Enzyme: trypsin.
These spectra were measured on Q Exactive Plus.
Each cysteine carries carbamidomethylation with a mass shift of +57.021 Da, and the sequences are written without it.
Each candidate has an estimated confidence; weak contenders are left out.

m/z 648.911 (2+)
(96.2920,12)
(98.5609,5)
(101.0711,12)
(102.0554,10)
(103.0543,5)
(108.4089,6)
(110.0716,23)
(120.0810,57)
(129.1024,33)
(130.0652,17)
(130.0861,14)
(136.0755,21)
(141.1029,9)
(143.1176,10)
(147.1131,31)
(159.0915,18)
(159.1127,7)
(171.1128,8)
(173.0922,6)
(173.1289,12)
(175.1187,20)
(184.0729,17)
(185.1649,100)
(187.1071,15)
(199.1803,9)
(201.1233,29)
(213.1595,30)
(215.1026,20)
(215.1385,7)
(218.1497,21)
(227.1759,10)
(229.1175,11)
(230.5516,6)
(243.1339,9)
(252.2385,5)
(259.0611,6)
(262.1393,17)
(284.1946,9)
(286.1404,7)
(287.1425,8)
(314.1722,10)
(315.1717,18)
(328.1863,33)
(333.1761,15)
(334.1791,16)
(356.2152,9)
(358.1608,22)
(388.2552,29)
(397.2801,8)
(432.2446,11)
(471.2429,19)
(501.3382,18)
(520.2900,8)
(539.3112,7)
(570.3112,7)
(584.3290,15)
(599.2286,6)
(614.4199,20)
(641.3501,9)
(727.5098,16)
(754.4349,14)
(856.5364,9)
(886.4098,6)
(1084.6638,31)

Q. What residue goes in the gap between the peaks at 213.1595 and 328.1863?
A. A difference of 115.0268 is observed; it matches aspartate (D), residue mass 115.0269.

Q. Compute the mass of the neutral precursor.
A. That works out to 1295.807 Da: (m/z − 1.00728) × 2.

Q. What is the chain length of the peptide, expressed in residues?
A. 12 residues long.

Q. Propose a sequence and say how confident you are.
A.
1) LVDLELLLGIAK (confidence 99%)

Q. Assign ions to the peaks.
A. 102.06 [E immonium]; 129.10 [y1-18]; 130.09 [y1-17]; 147.11 [y1]; 185.16 [a2]; 201.12 [y2-17]; 213.16 [b2]; 218.15 [y2]; 284.19 [internal LLG]; 328.19 [b3]; 356.22 [internal LEL]; 358.16 [internal DLE]; 388.26 [y4]; 397.28 [internal LLLG]; 471.24 [internal DLEL]; 501.34 [y5]; 570.31 [b5]; 614.42 [y6]; 727.51 [y7]; 856.54 [y8]; 1084.66 [y10]